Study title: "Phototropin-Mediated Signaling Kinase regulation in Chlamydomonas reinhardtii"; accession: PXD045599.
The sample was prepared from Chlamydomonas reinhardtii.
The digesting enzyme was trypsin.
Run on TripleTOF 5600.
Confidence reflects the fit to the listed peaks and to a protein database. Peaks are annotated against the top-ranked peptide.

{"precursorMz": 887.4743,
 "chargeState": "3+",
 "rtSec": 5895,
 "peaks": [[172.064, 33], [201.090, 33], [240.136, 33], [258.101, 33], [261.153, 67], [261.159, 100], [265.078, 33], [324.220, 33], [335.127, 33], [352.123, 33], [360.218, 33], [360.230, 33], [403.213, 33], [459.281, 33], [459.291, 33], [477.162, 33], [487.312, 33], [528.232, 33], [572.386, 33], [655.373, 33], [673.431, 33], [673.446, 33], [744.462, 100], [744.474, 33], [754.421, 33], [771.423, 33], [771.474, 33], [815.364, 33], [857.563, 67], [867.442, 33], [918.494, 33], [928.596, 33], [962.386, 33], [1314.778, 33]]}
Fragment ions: 261.153 y2 +NK, 360.230 y3 +V, 459.291 y4 +V, 572.386 y5 +L, 673.431 y6 +T, 744.462 y7 +A, 857.563 y8 +L, 928.596 y9 +A, 918.494 b8, 754.421 b7-NH3
Hits:
#1 GNYPLLIM[+15.9949]AEEVEQEALATLVVNK: 90%
PTMs: oxidation on M8
Mass error: +8.7 ppm
Explained intensity: 35%
Cleavages seen: 9 of 23
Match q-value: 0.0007
Neutral mass: 2659.401 Da
Stretches of unproven order: G1-M8, A9-E15, N23-K24